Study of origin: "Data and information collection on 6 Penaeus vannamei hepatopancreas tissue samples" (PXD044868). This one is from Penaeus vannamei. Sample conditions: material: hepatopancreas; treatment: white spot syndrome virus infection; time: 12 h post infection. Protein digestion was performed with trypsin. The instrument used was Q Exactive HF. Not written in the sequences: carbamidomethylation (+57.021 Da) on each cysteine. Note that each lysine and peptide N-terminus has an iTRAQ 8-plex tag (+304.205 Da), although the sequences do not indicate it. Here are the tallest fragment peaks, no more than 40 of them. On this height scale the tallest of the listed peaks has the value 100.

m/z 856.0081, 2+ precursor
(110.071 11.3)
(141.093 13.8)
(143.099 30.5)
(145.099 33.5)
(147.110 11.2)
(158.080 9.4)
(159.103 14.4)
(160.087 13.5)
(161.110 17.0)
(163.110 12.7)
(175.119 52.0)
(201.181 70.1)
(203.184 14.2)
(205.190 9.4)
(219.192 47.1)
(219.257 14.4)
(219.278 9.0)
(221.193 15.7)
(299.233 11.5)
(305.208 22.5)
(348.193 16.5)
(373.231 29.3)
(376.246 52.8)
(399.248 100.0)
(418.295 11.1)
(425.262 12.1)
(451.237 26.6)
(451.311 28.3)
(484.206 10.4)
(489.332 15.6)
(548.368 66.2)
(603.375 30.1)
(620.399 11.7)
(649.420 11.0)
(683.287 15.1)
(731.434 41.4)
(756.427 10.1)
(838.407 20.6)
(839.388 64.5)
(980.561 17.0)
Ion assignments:
376.246: b1
451.311: y1
489.332: b2
548.368: y2
603.375: b3
649.420: y3
731.434: b4
980.561: y6
Assignment: ALNQPAYTPK - almost certain
PTMs: only the fixed ones; Molecular formula: C64[13C]14H127N19[15N]2O21; Monoisotopic mass: 1709.9926 Da; Mass error: +5.3 ppm; Share of listed intensity explained: 26%; Bonds covered: 7 of 9; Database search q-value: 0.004; Neutral mass: 1710.002 Da; Residues the ladder does not order: P5-Y7